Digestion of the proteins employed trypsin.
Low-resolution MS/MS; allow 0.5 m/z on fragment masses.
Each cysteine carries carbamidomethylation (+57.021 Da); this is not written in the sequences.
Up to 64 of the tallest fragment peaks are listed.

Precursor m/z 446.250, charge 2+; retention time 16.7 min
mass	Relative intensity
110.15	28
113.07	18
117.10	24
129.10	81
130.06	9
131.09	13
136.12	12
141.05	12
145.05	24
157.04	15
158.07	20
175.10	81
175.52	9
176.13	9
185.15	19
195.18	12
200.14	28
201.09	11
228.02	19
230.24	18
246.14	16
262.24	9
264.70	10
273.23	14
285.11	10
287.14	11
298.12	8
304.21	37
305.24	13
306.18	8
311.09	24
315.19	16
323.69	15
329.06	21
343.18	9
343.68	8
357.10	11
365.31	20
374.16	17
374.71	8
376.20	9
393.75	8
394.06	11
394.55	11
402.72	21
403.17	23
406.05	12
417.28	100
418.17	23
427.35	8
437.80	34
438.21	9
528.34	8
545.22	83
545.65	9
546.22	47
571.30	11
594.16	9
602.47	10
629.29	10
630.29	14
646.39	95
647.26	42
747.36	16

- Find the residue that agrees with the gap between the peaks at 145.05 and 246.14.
  The interval measures 101.09 and matches threonine (T), residue mass 101.05.

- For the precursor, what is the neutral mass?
  Neutral mass: 890.485 Da; formula: (m/z − 1.00728) × 2.

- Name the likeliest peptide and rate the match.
  SGTTKIER [near certain, 99%]

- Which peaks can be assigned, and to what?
  a2 117.10 | b2 145.05 | y1-NH3 158.07 | y1 175.10 | b3-H2O 228.02 | b3 246.14 | y2-NH3 287.14 | y2 304.21 | y5^2 323.69 | y7^2 402.72 | y3 417.28 | y3+i 418.17 | y4-NH3 528.34 | y4 545.22 | b6-NH3 571.30 | y5 646.39 | y5+i 647.26 | y6 747.36